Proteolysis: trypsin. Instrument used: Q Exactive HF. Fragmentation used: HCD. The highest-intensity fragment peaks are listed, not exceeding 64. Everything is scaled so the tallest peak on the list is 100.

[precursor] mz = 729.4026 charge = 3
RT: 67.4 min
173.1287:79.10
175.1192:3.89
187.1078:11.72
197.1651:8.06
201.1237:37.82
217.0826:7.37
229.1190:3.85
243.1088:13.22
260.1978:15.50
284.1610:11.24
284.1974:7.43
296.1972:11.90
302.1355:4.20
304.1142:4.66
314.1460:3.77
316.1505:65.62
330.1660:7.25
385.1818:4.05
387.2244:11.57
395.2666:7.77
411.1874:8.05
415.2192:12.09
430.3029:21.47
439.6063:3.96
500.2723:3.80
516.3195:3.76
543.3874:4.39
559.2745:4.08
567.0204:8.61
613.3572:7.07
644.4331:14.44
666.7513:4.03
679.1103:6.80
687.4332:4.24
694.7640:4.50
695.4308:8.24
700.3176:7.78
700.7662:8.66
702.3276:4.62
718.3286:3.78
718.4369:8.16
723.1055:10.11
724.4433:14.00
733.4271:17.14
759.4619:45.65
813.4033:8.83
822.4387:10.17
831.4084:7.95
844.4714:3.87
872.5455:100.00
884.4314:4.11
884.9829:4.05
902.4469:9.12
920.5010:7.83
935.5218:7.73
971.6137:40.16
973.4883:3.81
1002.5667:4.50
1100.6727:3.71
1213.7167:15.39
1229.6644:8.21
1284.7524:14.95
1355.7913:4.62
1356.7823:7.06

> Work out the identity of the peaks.
260.1978 -> y2 +LK, 430.3029 -> y4 +GI, 543.3874 -> y5 +I, 644.4331 -> y6 +T, 759.4619 -> y7 +D, 872.5455 -> y8 +I, 971.6137 -> y9 +V, 1213.7167 -> y11 +NQ, 1284.7524 -> y12 +A, 1355.7913 -> y13 +A, 201.1237 -> b2 +SL, 316.1505 -> b3 +D, 415.2192 -> b4 +V, 718.3286 -> b7 +SSE, 831.4084 -> b8 +L, 902.4469 -> b9 +A, 973.4883 -> b10 +A, 700.3176 -> b7-H2O, 813.4033 -> b8-H2O, 884.4314 -> b9-H2O, 173.1287 -> a2, 387.2244 -> a4, 187.1078 -> int VS, 217.0826 -> int SE, 229.1190 -> int LD, 243.1088 -> int NQ, 284.1974 -> int IGI, 302.1355 -> int DVS, 304.1142 -> int SSE, 314.1460 -> int ANQ, 330.1660 -> int SEL, 385.1818 -> int AANQ

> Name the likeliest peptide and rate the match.
SLDVSSELAANQVIDTIGILK
Certainty: 99%
Other possibilities: none

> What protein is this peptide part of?
Sll1239 protein (sll1239, P74001), residues 136 to 156.

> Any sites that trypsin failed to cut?
There are none.